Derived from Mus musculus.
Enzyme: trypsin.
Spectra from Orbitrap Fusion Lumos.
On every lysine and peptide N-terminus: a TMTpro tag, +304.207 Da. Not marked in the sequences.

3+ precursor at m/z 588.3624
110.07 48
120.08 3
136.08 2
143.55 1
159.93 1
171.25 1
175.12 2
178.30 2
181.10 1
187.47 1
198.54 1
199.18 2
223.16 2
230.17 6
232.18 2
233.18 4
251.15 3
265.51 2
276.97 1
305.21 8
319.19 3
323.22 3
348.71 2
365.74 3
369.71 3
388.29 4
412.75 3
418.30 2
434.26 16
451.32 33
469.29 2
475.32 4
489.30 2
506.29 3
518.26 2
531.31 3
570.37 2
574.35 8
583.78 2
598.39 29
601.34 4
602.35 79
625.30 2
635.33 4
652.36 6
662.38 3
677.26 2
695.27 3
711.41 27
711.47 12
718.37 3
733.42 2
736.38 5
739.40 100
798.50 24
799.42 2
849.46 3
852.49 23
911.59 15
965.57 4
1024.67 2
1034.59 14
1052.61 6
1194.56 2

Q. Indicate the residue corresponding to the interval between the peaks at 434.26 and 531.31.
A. The gap is 97.05, which matches proline (P), residue mass 97.05.

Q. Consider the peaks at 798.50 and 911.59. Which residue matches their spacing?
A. That is a gap of 113.09, so it matches leucine or isoleucine (L/I) (residue mass 113.08).

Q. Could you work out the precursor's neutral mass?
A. The calculation (m/z − 1.00728) × 3 returns 1762.065 Da.

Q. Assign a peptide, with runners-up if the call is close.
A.
* EPAHLLSLFK [firm]

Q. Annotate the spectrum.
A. 451.32 (y1+) | 598.39 (y2+) | 711.47 (y3+) | 798.50 (y4+) | 911.59 (y5+) | 1024.67 (y6+) | 434.26 (b1+) | 531.31 (b2+) | 602.35 (b3+) | 739.40 (b4+) | 852.49 (b5+) | 965.57 (b6+) | 1052.61 (b7+) | 1034.59 (b7-H2O+) | 574.35 (a3+) | 711.41 (a4+) | 223.16 (internal HL-CO) | 251.15 (internal HL) | 110.07 (immonium H) | 120.08 (immonium F) | 305.21 (whole tag)